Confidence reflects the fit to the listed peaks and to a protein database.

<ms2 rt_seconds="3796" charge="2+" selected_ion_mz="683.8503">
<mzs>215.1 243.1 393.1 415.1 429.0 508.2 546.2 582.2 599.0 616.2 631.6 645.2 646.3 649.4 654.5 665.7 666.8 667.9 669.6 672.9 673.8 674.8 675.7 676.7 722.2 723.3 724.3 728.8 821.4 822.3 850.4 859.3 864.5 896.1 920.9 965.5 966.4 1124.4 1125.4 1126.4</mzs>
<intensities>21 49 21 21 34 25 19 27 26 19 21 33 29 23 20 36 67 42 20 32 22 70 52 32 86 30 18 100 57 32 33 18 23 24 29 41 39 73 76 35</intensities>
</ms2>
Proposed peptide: IEGDMVTLDFVK, almost certain, 99%
Mods: none; Monoisotopic mass: 1365.6850 Da; Mass error: +0.8 ppm; Bond coverage: 6 of 11; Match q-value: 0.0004; Precursor neutral mass: 1365.686 Da; Residues whose order the peaks leave open: I1-E2, G3-D4, T7-L8, F10-K12
Peak annotations: 215.1 = a2+; 243.1 = b2+; 393.1 = y3+; 415.1 = b4+; 508.2 = y4+; 546.2 = b5+; 645.2 = b6+; 674.8 = parent-H2O++; 722.2 = y6+; 723.3 = y6+ isotope; 821.4 = y7+; 822.3 = y7+ isotope; 859.3 = b8+; 1124.4 = y10+

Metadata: The proteins were cleaved with trypsin. Frag. method: CID. MS2 resolution: low (0.5 m/z tolerance).